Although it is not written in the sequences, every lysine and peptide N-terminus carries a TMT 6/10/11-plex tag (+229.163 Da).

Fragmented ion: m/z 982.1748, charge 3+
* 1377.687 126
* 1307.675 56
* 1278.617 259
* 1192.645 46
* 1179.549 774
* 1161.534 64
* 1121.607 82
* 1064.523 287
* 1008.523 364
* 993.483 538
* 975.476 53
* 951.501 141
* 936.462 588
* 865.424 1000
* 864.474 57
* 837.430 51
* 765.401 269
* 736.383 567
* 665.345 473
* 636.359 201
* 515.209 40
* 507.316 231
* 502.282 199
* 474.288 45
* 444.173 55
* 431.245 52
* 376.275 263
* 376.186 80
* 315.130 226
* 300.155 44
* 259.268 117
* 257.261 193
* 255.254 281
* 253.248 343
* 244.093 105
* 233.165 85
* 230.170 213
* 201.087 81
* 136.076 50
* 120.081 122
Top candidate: SNAYAEAGADVVFIDALGSVEEMK (very strong)
Chemical formula: C124[13C]8H208N28[15N]2O43S
Monoisotopic mass: 2943.4941 Da
Error: +2.9 ppm
Matched intensity: 87%
Backbone bonds with an ion: 21 of 23
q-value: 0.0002
Protein match: Isocitrate lyase (KIW84_036285, A0A9D4Y472)
Protein positions: 182-205
Organism: Pisum sativum
Residues whose order the peaks leave open: S1-N2, F13-I14
Peaks accounted for: 120.081 Imm-F, 136.076 Imm-Y, 201.087 int. AE, 230.170 whole tag, 244.093 int. GAD, 300.155 int. IDA, 315.130 int. AGAD, 376.186 int. FID, 376.275 y1, 431.245 b2, 474.288 a3, 502.282 b3, 507.316 y2, 636.359 y3, 665.345 b4, 736.383 b5, 765.401 y4, 837.430 a6, 864.474 y5, 865.424 b6, 936.462 b7, 951.501 y6, 975.476 b8-H2O, 993.483 b8, 1008.523 y7, 1064.523 b9, 1121.607 y8, 1161.534 b10-H2O, 1179.549 b10, 1192.645 y9, 1278.617 b11, 1307.675 y10, 1377.687 b12

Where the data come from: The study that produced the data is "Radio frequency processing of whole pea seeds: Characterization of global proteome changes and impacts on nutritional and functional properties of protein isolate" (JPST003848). The sample was taken from Lathyrus oleraceus subsp. oleraceus. Sample details: material: seed protein isolate. The enzyme used for digestion was trypsin. Instrument = Q Exactive.